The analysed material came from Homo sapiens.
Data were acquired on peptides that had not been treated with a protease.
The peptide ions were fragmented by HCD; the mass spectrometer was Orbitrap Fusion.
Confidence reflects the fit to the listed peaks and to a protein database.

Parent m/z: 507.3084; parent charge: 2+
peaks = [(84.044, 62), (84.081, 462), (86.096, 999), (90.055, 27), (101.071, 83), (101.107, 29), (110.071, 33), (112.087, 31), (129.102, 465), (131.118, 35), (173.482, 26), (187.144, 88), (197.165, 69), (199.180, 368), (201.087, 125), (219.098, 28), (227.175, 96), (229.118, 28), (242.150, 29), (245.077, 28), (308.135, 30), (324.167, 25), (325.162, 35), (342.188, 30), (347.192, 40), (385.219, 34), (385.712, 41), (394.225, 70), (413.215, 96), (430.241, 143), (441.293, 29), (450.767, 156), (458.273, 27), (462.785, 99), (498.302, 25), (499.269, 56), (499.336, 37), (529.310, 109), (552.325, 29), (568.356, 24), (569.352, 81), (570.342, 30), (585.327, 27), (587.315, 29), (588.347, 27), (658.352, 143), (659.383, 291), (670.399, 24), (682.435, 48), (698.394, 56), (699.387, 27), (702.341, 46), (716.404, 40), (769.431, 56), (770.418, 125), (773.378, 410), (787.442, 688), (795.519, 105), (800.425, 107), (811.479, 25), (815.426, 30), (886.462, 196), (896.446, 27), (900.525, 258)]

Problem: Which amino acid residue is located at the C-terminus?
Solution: Alanine, symbol A.

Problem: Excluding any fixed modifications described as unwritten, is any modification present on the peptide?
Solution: No modification to report.

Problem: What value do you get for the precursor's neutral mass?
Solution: It is 1012.602 Da, since (m/z − 1.00728) × 2 gives that value.

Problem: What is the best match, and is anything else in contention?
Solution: ILQGRVKEA
Estimated confidence: high, 99%

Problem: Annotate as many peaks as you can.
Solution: {"90.055": "y1", "219.098": "y2", "347.192": "y3", "659.383": "y6", "787.442": "y7", "394.225": "y7++", "900.525": "y8", "450.767": "y8++", "227.175": "b2", "568.356": "b5", "795.519": "b7", "462.785": "b8++", "201.087": "y2-H2O", "769.431": "y7-H2O", "770.418": "y7-NH3", "385.219": "y7-H2O++", "385.712": "y7-NH3++", "199.180": "a2", "498.302": "prec-H2O++", "242.150": "LQ internal", "342.188": "QGR internal", "441.293": "GRVK internal", "84.044": "imm(E-H2O)", "84.081": "imm(K-NH3)", "86.096": "imm(L/I)", "101.071": "imm(Q)", "101.107": "imm(K)", "112.087": "imm(R-NH3)"}

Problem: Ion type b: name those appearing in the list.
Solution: b2, b5, b7 and b8.

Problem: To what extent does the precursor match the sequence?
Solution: The mass error is -0.7 ppm, as the calculated m/z is 507.3087.

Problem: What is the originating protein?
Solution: Tetratricopeptide repeat protein 21B (TTC21B, Q7Z4L5), residues 335 to 343.